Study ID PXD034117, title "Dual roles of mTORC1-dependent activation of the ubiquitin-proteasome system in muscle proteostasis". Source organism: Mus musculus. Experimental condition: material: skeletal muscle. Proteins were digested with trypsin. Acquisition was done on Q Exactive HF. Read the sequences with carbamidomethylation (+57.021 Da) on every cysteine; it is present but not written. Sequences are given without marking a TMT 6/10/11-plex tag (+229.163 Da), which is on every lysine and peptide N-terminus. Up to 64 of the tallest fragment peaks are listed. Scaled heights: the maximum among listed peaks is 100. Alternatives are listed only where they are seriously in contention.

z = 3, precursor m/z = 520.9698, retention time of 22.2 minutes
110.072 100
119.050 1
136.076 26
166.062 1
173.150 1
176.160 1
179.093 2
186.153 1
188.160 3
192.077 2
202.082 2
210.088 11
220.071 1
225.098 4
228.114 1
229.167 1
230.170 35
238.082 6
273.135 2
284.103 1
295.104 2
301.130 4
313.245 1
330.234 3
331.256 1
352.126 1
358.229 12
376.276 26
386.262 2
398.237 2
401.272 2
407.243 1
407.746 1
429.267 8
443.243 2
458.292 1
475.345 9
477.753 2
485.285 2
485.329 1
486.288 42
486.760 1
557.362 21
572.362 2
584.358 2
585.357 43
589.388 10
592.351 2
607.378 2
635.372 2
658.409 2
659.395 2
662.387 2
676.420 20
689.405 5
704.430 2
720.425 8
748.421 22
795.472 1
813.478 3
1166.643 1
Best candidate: QAGVYHSNVK - 0.99
Mods: only the fixed ones | Formula: C64[13C]8H115N17[15N]2O19 | Calculated monoisotopic mass: 1559.8826 Da | Mass error: +3.2 ppm | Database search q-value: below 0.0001 | Taxon: Mus musculus | Observed mass: 1559.888 Da
What each peak is: Imm-H 110.07; Imm-Y 136.08; int. SN 202.08; int. HS 225.10; whole tag 230.17; int. YH-CO 273.14; int. YH 301.13; a1 330.23; b1 358.23; y1 376.28; y5-H2O 2+ 398.24; a2 401.27; y5 2+ 407.24; y5 2+ iso1 407.75; b2 429.27; b6 2+ 443.24; a3 458.29; y2 475.35; b7-H2O 2+ 477.75; b3 486.29; b7 2+ 486.76; a4 557.36; y3-NH3 572.36; b4 585.36; y3 589.39; y4-H2O 658.41; y4-NH3 659.40; y4 676.42; a5 720.43; b5 748.42; y5-H2O 795.47; y5 813.48